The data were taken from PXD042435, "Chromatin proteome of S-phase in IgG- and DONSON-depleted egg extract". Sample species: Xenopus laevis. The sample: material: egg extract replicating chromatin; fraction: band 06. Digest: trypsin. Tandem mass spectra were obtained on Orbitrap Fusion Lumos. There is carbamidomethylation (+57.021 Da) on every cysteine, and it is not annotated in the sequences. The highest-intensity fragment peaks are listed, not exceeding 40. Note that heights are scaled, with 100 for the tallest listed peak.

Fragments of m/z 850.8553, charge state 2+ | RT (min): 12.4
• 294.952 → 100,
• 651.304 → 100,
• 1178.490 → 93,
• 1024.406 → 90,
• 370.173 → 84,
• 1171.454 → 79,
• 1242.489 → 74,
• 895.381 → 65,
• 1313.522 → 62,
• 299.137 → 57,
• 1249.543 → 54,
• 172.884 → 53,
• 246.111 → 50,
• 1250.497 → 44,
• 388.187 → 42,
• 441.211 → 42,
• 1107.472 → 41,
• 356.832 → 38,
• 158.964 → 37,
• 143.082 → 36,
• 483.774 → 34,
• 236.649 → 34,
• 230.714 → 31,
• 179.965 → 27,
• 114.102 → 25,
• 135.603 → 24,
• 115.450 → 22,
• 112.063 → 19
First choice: AASSAAAM(+15.99)EEDSGASSSR 90%
Modified residues: oxidation on M8
Chemical formula: C63H105N21O32S
Theoretical neutral mass: 1699.6955 Da
Error: +0.3 ppm
Matched intensity: 60%
Bonds covered: 7 of 17
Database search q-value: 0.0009
Organism: Xenopus laevis
Measured neutral mass: 1699.696 Da
Labelled peaks:
ion	m/z
b2	143.08
int(ASS)	246.11
b4-18	299.14
b5-18	370.17
b5	388.19
b6-18	441.21
y7	651.30
y9	895.38
y10	1024.41
y11	1171.45
y12-64	1178.49
y12	1242.49
y13	1313.52